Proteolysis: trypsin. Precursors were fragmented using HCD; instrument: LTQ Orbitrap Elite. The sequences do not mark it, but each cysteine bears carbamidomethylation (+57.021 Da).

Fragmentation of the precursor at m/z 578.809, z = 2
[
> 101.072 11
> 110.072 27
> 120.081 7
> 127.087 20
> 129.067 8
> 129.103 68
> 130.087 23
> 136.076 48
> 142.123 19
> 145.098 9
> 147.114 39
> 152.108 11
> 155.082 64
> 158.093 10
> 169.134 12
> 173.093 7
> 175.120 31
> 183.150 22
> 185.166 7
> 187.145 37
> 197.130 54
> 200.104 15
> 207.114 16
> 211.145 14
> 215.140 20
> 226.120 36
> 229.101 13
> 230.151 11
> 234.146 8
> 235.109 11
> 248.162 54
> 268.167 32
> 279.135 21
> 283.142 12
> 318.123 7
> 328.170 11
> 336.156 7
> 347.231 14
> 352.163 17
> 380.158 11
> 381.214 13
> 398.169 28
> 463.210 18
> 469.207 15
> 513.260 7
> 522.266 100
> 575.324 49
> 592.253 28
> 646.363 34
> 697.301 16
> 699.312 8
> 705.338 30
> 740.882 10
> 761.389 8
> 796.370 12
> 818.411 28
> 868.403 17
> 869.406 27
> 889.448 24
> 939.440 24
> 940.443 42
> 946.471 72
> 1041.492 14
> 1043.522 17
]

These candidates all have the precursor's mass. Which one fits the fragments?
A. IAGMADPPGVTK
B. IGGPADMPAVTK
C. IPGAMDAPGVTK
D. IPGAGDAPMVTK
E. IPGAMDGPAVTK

Answer: D (IPGAGDAPMVTK).

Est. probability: 99%
Ion assignments: y1 at 147.114; y2 at 248.162; y3 at 347.231; y5 at 575.324; y6 at 646.363; y7 at 761.389; y8 at 818.411; y9 at 889.448; y10 at 946.471; y11 at 1043.522; y11^2+ at 522.266; b2 at 211.145; b3 at 268.167; y1-18 at 129.103; y1-17 at 130.087; y2-18 at 230.151; y11-18^2+ at 513.260; a2 at 183.150; PGA internal at 226.120; PGAG internal at 283.142; PMV internal at 328.170; PGAGD internal at 398.169; PGAGDA internal at 469.207
Probably mixed in: LTAYLEQCR (2+), giving y1 at 175.120; b2 at 215.140; y3 at 463.210; y4 at 592.253; y5 at 705.338; y6 at 868.403; y7 at 939.440